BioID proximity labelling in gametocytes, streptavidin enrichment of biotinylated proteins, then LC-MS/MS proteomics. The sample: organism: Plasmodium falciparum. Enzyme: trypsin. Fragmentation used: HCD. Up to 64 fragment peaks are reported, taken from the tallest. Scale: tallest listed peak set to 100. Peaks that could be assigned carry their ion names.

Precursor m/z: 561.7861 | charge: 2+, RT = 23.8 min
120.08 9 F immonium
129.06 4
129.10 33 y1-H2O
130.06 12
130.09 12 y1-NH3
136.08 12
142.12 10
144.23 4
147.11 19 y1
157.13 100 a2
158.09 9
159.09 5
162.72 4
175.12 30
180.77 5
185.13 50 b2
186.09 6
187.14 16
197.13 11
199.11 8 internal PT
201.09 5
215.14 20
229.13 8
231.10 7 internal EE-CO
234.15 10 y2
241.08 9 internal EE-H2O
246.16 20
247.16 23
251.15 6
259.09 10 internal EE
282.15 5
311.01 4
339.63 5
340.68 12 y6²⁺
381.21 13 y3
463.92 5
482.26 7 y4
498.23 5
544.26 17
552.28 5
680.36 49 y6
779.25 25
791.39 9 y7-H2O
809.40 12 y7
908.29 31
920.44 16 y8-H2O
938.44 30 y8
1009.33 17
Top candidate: ALEEPTTFSK
Confidence in the match: 99%
Competing matches: none in contention
Modified residues: none
Intensity explained: 56%
Observed mass: 1121.558 Da
Order not shown by the fragments: A1-L2, P5-T6